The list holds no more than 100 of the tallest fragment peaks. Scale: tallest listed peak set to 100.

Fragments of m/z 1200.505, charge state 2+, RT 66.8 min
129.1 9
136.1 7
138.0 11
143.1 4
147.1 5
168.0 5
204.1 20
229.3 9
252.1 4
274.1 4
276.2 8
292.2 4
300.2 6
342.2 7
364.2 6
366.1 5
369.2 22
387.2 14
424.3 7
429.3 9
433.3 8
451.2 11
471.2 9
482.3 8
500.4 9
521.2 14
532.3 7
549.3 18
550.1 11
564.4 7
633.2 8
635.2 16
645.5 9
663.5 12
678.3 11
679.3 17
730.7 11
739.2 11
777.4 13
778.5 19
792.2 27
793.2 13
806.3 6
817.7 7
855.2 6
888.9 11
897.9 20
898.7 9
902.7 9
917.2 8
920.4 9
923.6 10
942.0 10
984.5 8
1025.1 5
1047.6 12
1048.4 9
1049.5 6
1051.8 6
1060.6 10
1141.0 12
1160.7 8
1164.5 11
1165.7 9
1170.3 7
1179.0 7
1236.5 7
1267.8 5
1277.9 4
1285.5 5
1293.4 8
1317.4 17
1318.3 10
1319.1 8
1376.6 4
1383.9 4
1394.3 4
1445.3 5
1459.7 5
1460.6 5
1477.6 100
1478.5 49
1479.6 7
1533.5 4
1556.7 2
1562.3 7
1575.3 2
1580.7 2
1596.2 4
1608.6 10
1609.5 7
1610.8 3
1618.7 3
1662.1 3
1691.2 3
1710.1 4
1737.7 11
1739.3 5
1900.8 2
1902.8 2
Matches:
- LDLSAYEMPSEDENQEGSEEK [99%]
Modifications: none
Chemical formula: C98H150N24O44S
Calculated monoisotopic mass: 2398.9958 Da
Intensity explained: 45%
Cleavages seen: 15 of 20
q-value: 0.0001
Species: Mus musculus
Residues the ladder does not order: L1-D2, P9-S10, D12-E13, G17-E19
Fragment annotation: y1 at 147.1 | y2 at 276.2 | y5 at 549.3 | y6 at 678.3 | y7 at 806.3 | y8 at 920.4 | y10 at 1164.5 | y11 at 1293.4 | y13 at 1477.6 | y13 2+ at 739.2 | y14 at 1608.6 | y15 at 1737.7 | y16 at 1900.8 | b2 at 229.3 | b3 at 342.2 | b4 at 429.3 | b5 at 500.4 | b6 at 663.5 | b7 at 792.2 | b11 at 1236.5 | y1-H2O at 129.1 | y3-H2O at 387.2 | y5-NH3 at 532.3 | y13-H2O at 1459.7 | y13-NH3 at 1460.6 | y16-H2O 2+ at 942.0 | b5-H2O at 482.3 | b6-H2O at 645.5 | imm. Y at 136.1 | b7 iso1 at 793.2 | y10 iso1 at 1165.7 | y13 iso1 at 1478.5 | y14 iso1 at 1609.5

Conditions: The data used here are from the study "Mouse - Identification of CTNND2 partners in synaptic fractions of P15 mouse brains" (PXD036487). Sample from Mus musculus. Conditions of this sample: strain: Swiss; material: brain synaptic membrane fraction; time: postnatal day 15. The peptides come from proteins digested with trypsin. The instrument was Orbitrap Fusion, and the fragmentation method was HCD. The fragment scans are low resolution (about ±0.5 m/z).